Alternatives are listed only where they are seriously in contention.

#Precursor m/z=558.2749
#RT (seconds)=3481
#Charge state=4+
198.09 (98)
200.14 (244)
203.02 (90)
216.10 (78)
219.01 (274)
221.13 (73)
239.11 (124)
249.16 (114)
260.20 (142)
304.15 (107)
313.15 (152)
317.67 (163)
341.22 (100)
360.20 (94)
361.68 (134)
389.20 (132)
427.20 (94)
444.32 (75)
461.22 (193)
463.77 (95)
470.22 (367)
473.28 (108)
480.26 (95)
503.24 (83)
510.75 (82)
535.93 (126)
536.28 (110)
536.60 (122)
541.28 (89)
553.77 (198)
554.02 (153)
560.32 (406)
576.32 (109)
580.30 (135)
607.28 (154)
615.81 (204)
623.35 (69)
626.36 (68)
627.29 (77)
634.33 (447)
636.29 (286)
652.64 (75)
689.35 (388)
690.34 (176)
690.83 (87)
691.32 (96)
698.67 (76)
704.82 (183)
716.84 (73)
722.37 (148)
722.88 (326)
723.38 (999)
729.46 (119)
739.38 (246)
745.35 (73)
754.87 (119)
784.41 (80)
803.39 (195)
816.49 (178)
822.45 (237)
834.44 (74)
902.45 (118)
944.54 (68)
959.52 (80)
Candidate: HTEKEPMFAAEHVYSIQGR (99%)
Mods: none
Formula: C98H148N28O30S
Explained intensity: 52%
Bond coverage: 12 of 18
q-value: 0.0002
Protein's organism: Pristionchus pacificus
Residues whose order the peaks leave open: H1-T2, E3-E5, A10-E11, Q17-R19
Assignments: 723.38 = y6; 560.32 = y5; 689.35 = y12(2+); 470.22 = b12(3+); 636.29 = b11(2+); 822.45 = y7; 615.81 = y11(2+); 553.77 = p-H2O(4+); 803.39 = y14(2+); 704.82 = b12(2+); 607.28 = b5-H2O; 554.02 = p-NH3(4+); 313.15 = b5(2+); 580.30 = y10(2+); 361.68 = b6(2+); 535.93 = y14(3+); 239.11 = b2; 754.87 = y13(2+); 473.28 = y4; 304.15 = b5-H2O(2+); 480.26 = y8(2+); 427.20 = b7(2+); 360.20 = y3; 503.24 = b13(3+); 959.52 = y8; 627.29 = b11-H2O(2+); 745.35 = b13-H2O(2+)

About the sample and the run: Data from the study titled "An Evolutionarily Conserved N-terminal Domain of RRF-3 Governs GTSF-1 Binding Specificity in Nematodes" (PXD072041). Species listed for the study: Caenorhabditis briggsae and Pristionchus pacificus. The sample: material: whole animals (gravid adults); genotype: wild type; treatment: IgG control (rabbit IgG); time: adult; extract: immunoprecipitation. Protease: trypsin. Instrument = Q Exactive Plus; fragmentation = HCD.